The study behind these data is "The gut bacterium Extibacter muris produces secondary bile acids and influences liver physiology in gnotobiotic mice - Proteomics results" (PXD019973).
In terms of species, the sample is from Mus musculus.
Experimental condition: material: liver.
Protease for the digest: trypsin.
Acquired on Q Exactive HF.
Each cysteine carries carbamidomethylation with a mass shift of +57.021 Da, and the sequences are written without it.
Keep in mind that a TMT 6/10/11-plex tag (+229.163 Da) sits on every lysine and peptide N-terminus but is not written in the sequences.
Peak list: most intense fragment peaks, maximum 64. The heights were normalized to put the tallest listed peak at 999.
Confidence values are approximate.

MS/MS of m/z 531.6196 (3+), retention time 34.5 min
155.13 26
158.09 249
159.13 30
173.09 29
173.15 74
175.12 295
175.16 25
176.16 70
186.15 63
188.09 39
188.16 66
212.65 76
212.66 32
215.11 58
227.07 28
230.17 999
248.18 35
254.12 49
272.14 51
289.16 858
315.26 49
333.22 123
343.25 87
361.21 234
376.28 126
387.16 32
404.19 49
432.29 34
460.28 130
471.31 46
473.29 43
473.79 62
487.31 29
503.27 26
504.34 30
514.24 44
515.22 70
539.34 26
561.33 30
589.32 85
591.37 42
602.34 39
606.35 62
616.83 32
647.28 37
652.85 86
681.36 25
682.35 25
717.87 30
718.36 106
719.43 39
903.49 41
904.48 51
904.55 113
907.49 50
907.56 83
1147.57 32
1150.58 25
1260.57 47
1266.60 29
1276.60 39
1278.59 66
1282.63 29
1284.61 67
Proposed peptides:
- MVEKDQDGGR - 99%
Monoisotopic mass: 1591.8394 Da; Bonds covered: 8 of 9; Residues the ladder does not order: D5-Q6
Labelled peaks: [(158.09, "y1-NH3+"), (175.12, "y1+"), (215.11, "y2-NH3+"), (230.17, "whole tag"), (272.14, "y3-NH3+"), (289.16, "y3+"), (333.22, "a1+"), (361.21, "b1+"), (387.16, "y4-NH3+"), (404.19, "y4+"), (432.29, "a2+"), (460.28, "b2+"), (473.29, "KD internal"), (473.79, "b4++"), (487.31, "EK internal"), (514.24, "y5-H2O+"), (515.22, "y5-NH3+"), (561.33, "a3+"), (589.32, "b3+"), (602.34, "EKD internal"), (616.83, "y9++"), (647.28, "y6+"), (652.85, "b7++"), (681.36, "b8++")]